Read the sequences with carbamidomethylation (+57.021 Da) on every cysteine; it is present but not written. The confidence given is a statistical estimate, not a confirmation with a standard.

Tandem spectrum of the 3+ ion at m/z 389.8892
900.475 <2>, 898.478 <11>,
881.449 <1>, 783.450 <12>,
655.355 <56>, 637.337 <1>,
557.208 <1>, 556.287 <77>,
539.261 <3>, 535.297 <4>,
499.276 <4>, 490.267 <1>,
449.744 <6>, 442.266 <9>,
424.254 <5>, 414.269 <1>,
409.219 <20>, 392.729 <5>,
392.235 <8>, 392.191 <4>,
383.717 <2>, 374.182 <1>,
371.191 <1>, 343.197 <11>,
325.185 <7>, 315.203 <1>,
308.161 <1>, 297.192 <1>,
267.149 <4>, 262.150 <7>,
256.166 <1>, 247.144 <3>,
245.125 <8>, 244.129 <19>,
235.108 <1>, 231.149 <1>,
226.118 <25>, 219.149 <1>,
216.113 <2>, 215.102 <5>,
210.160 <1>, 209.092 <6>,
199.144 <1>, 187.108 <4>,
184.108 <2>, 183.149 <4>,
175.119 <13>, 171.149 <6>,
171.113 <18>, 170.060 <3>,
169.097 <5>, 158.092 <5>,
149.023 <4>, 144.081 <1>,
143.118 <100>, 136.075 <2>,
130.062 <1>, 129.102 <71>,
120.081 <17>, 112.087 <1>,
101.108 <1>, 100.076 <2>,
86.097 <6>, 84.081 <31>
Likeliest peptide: AVVDKVFFSR
ID confidence: confident, 99%
Also possible: n/a
Chemical formula: C55H86N14O14; Calculated monoisotopic mass: 1166.6448 Da; Share of listed intensity explained: 72%; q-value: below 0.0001
Labelled peaks: 143.118 (a2), 556.287 (y4), 655.355 (y5), 84.081 (imm(K-NH3)), 409.219 (y3), 244.129 (internal-DK), 171.113 (b2), 120.081 (imm(F)), 175.119 (y1), 783.450 (y6), 898.478 (y7), 343.197 (internal-VDK), 442.266 (internal-VVDK), 245.125 (y2-NH3), 262.150 (y2), 171.149 (internal-VV-CO), 449.744 (y7++), 158.092 (y1-NH3), 215.102 (internal-VD), 499.276 (y8++), 187.108 (internal-VD-CO), 392.191 (y3-NH3), 247.144 (internal-VF), 539.261 (y4-NH3), 383.717 (y6-NH3++), 112.087 (imm(R-NH3)), 199.144 (internal-VV), 101.108 (imm(K)), 235.108 (internal-FS), 881.449 (y7-NH3), 219.149 (internal-VF-CO), 490.267 (y8-H2O++)

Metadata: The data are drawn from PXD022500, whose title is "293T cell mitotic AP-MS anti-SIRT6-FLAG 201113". Sample species: Homo sapiens. The study asks how SIRT6 and the anaphase-promoting complex (APC/C) regulate each other during mitosis. HEK293T cells stably expressing FLAG-tagged SIRT6 or an empty vector were arrested in mitosis with paclitaxel, and anti-FLAG immunoprecipitates were analysed by affinity purification mass spectrometry to find SIRT6 interaction partners. Experimental condition: strain: HEK293T; material: cells; treatment: paclitaxel (mitotic arrest); time: mitosis; medium: DMEM with 10% fetal bovine serum; extract: anti-FLAG immunoprecipitation, in-gel digest. The digest was prepared with trypsin. The spectra come from Q Exactive HF, and fragmentation was by HCD.